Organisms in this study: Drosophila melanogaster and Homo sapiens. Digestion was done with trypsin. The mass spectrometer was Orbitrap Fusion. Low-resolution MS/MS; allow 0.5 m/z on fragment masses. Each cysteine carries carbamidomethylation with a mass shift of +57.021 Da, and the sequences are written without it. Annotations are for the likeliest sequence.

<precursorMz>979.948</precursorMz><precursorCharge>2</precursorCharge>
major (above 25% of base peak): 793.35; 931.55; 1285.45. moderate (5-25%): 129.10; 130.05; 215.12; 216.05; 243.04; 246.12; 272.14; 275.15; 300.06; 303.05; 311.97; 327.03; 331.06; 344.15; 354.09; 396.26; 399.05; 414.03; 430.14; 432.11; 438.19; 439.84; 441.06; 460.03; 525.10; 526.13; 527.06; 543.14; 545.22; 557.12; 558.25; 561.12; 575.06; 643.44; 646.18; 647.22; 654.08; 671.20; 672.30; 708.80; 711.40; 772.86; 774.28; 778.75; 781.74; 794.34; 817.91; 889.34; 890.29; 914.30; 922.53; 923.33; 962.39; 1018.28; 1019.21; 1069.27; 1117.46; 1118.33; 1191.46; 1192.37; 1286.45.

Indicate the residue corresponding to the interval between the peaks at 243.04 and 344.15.
A gap of 101.11 fits threonine (T), residue mass 101.05.

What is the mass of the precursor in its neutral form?
1957.881 Da, from (m/z − 1.00728) × 2.

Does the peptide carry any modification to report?
No.

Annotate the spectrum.
mz,ion
246.12,y2
460.03,y4
575.06,y5
774.28,y7
889.34,y8
1018.28,y9
1117.46,y10
1285.45,y12
643.44,y12++
243.04,b2
344.15,b3
545.22,b5
557.12,y5-H2O
914.30,y17-H2O++
327.03,b3-NH3
441.06,b4-NH3
527.06,b5-H2O
215.12,a2
430.14,a4
646.18,y6 or a6
923.33,b9-H2O or y17++
890.29,y8 M+1
1019.21,y9 M+1
1286.45,y12 M+1

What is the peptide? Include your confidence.
IETNSEPAVEDQADVDAR - very strong